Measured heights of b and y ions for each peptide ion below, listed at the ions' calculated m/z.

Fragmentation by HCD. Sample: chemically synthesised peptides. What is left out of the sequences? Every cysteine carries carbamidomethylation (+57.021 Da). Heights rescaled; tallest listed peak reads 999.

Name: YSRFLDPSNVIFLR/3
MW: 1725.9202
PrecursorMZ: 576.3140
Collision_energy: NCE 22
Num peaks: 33
175.1190 28 y1
251.1026 9 b2
274.6814 76 y4(2+)
288.2030 50 y2
324.2156 46 y5(2+)
334.1818 11 b5(2+)
381.2371 54 y6(2+)
391.6952 150 b6(2+)
407.2037 9 b3
435.2714 516 y3
440.2216 87 b7(2+)
473.2794 413 y8(2+)
483.7376 207 b8(2+)
530.7929 39 y9(2+)
540.7591 341 b9(2+)
548.3555 999 y4
554.2722 5 b4
590.2933 589 b10(2+)
646.8353 68 b11(2+)
647.4239 230 y5
667.3562 77 b5
720.3695 12 b12(2+)
738.9197 10 y12(2+)
761.4669 260 y6
776.9116 8 b13(2+)
782.3832 397 b6
848.4988 55 y7
879.4359 8 b7
945.5516 51 y8
966.4680 97 b8
1060.5786 11 y9
1080.5109 158 b9
1179.5793 58 b10

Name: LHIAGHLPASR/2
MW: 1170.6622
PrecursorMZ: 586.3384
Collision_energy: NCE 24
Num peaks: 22
175.1190 27 y1
251.1503 999 b2
262.1510 11 y2
333.1881 15 y3
364.2343 532 b3
369.2063 22 y7(2+)
404.7249 13 y8(2+)
430.2408 289 y4
435.2714 179 b4
455.7665 8 b9(2+)
461.2669 290 y9(2+)
492.2929 109 b5
529.7963 477 y10(2+)
543.3250 125 y5
629.3518 93 b6
680.3839 158 y6
737.4053 410 y7
742.4359 162 b7
808.4424 773 y8
910.5258 10 b9
921.5265 829 y9
997.5578 8 b10

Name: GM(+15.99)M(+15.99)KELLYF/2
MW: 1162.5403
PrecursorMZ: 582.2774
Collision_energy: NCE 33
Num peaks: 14
166.0863 999 y1
205.0641 142 b2
305.1222 59 b5(2+)
329.1496 889 y2
352.0995 106 b3
361.6642 102 b6(2+)
418.2062 58 b7(2+)
480.1945 82 b4
609.2371 232 b5
722.3212 655 b6
812.4553 17 y6
835.4052 693 b7
959.4907 20 y7
998.4686 93 b8

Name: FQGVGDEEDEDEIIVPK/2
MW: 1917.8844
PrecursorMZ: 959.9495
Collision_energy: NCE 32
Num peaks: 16
147.1128 137 y1
244.1656 999 y2
276.1343 533 b2
333.1557 527 b3
343.2340 252 y3
432.2242 33 b4
456.3181 65 y4
569.4021 63 y5
698.4447 56 y6
813.4716 49 y7
942.5142 65 y8
1186.5837 46 y10
1315.6263 61 y11
1430.6533 39 y12
1487.6748 236 y13
1643.7646 91 y15

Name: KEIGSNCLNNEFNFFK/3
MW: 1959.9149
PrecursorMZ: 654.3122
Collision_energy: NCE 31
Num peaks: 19
147.1128 999 y1
258.1448 202 b2
294.1812 737 y2
315.1663 254 b6(2+)
371.2289 405 b3
395.1816 253 b7(2+)
428.2504 208 b4
441.2496 429 y3
515.2824 228 b5
555.2925 517 y4
629.3253 522 b6
702.3610 853 y5
789.3560 991 b7
831.4036 355 y6
902.4400 204 b8
945.4465 500 y7
1016.4830 107 b9
1059.4894 651 y8
1172.5735 83 y9

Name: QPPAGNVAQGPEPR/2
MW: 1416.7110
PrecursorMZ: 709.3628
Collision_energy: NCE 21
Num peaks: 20
226.1186 97 b2
272.1717 384 y2
394.2085 6 b4
401.2143 19 y3
498.2671 167 y4
512.7621 19 y10(2+)
555.2885 879 y5
596.8071 999 y12(2+)
645.3335 102 y13(2+)
664.3413 8 b7
683.3471 456 y6
735.3784 42 b8
754.3842 692 y7
853.4526 201 y8
863.4370 11 b9
967.4955 133 y9
1024.5171 151 y10
1095.5542 35 y11
1146.5538 14 b12
1192.6069 264 y12

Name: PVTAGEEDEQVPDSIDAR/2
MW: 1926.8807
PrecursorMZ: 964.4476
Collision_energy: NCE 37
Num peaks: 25
175.1190 193 y1
197.1284 328 b2
246.1561 999 y2
298.1761 245 b3
361.1830 86 y3
369.2133 49 b4
426.2347 29 b5
474.2671 22 y4
555.2773 45 b6
561.2991 484 y5
676.3260 38 y6
684.3199 23 b7
773.3788 617 y7
780.3446 15 y14(2+)
799.3469 39 b8
872.4472 136 y8
928.3894 21 b9
1000.5058 77 y9
1056.4480 18 b10
1129.5483 106 y10
1244.5753 83 y11
1373.6179 72 y12
1559.6820 79 y14
1630.7191 48 y15
1731.7667 47 y16

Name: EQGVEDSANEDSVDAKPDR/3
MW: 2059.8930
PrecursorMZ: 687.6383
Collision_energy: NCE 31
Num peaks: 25
175.1190 266 y1
258.1085 295 b2
290.1459 36 y2
293.6690 33 y5(2+)
315.1299 196 b3
387.1987 902 y3
414.1983 47 b4
515.2936 180 y4
566.2675 136 y10(2+)
586.3307 402 y5
623.2889 334 y11(2+)
658.8075 297 y12(2+)
701.3577 330 y6
702.3235 503 y13(2+)
759.8370 669 y14(2+)
800.4261 98 y7
816.3370 172 b8
824.3583 999 y15(2+)
873.8925 104 y16(2+)
887.4581 276 y8
902.4032 474 y17(2+)
1002.4850 246 y9
1131.5277 175 y10
1245.5706 142 y11
1403.6398 40 y13